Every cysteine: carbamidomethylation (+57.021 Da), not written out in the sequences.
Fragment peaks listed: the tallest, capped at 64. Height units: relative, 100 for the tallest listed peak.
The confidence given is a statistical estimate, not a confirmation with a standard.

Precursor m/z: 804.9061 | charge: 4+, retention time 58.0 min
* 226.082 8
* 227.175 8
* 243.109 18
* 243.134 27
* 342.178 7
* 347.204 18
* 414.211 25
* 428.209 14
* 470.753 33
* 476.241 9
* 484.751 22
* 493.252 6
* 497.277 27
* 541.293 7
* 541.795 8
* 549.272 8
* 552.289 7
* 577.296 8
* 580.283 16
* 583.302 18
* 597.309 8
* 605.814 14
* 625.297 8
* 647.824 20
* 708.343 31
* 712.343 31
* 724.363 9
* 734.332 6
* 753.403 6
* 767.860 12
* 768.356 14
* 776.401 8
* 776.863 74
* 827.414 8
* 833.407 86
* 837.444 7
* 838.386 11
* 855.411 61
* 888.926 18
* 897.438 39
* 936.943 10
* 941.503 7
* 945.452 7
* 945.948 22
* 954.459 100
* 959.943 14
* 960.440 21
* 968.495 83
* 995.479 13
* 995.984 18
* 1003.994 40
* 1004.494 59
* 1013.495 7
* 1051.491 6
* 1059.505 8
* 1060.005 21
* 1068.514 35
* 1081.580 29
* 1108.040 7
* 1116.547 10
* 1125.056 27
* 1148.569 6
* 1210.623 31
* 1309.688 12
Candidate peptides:
1. SQNLHQFIIEVNQLEEEGDRLFTEATR - secure, 99%
Mods: none | Formula: C139H218N40O48 | Precursor error: +3.3 ppm | Bonds covered: 18 of 26 | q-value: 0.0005 | Protein match: Phosphate transport regulator (Cthe_3001, A3DJR8) | Location: 137-163 | Protein's organism: Acetivibrio thermocellus | Observed mass: 3215.595 Da | Residues the ladder does not order: S1-H5, G18-D19, T23-E24, A25-R27
Fragment annotation: 227.175 II internal | 243.109 QN internal | 243.134 IE internal | 342.178 VNQ internal | 347.204 y_3 | 428.209 b_7 2+ | 484.751 b_8 2+ | 493.252 QNLH internal | 497.277 y_8 2+ | 541.293 b_9 2+ | 541.795 b_9 2+ iso1 | 552.289 a_5 | 577.296 y_5 | 580.283 b_5 | 583.302 y_10 2+ | 605.814 b_10 2+ | 647.824 y_11 2+ | 708.343 b_6 | 712.343 y_12 2+ | 724.363 y_6 | 767.860 y_13-H2O 2+ | 768.356 y_13-NH3 2+ | 776.401 b_13 2+ | 776.863 y_13 2+ | 827.414 a_7 | 833.407 y_14 2+ | 837.444 y_7 | 838.386 b_7-NH3 | 855.411 b_7 | 888.926 y_15-NH3 2+ | 897.438 y_15 2+ | 945.452 y_16-H2O 2+ | 945.948 y_16-NH3 2+ | 954.459 y_16 2+ | 968.495 b_8 | 995.479 y_17-NH3 2+ | 995.984 y_17-NH3 2+ iso1 | 1003.994 y_17 2+ | 1004.494 y_17 2+ iso1 | 1059.505 y_18-H2O 2+ | 1060.005 y_18-NH3 2+ | 1068.514 y_18 2+ | 1081.580 b_9 | 1116.547 y_19-NH3 2+ | 1125.056 y_19 2+ | 1148.569 y_10-NH3 | 1210.623 b_10 | 1309.688 b_11

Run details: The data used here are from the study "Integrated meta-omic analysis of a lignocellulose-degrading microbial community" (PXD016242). Sample details: organism: SEM1b microbial consortium (Ruminiclostridium thermocellum, Coprothermobacter proteolyticus, Methanothermobacter thermautotrophicus and others); material: cells from culture; medium: spruce cellulose medium; time: 13 h. Digestion of the proteins employed trypsin. Instrument = Q Exactive; fragmentation = HCD.